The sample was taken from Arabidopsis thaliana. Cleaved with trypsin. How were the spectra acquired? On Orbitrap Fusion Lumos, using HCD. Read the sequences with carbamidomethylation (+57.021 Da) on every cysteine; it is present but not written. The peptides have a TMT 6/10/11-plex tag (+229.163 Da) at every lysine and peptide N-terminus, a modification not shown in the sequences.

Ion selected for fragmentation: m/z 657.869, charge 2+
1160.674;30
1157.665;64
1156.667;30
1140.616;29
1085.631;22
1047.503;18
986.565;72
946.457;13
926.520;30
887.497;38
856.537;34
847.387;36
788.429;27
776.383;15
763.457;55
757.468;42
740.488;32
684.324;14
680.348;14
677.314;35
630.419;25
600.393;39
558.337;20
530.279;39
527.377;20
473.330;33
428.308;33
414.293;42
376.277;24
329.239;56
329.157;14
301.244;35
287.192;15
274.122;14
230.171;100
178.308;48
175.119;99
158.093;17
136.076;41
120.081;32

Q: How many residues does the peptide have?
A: Residues: 9.

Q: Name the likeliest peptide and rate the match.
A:
- GLSLYYVDR: very high, 99%

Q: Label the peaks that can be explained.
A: imm. Y = 136.076, y1-NH3 = 158.093, y1 = 175.119, tag ion = 230.171, b1 = 287.192, b4 = 600.393, b5 = 763.457, b6 = 926.520, b8 = 1140.616
Likely interfering peptide: VVVTEVLGGGR (2+), giving b2 = 428.308, b3 = 527.377, y6 = 558.337, b5 = 757.468, y8 = 788.429, b6 = 856.537, y9 = 887.497, y10 = 986.565